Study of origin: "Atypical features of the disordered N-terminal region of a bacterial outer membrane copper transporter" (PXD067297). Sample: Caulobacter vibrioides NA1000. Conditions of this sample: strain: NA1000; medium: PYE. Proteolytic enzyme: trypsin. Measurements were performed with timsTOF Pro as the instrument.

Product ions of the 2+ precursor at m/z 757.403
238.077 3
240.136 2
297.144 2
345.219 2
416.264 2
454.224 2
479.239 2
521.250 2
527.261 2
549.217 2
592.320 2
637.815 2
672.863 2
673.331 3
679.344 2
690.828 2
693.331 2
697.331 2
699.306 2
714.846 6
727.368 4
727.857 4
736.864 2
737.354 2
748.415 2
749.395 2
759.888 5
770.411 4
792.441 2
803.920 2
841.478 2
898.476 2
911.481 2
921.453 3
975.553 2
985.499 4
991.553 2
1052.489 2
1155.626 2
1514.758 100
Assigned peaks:
mz,ion
770.411,y8
898.476,y10 +GA
985.499,y11 +S
1155.626,y13 +GL
Peptide: GTLSGLSGAPALDAAGR
Certainty: 0.90
Mods: none | Elemental formula: C63H108N20O23 | Calculated mass: 1512.7896 Da | Cleavages seen: 4 of 16 | Source protein: Trypsin-like peptidase (CCNA_00135, A0A0H3C3U5) | Species: Caulobacter vibrioides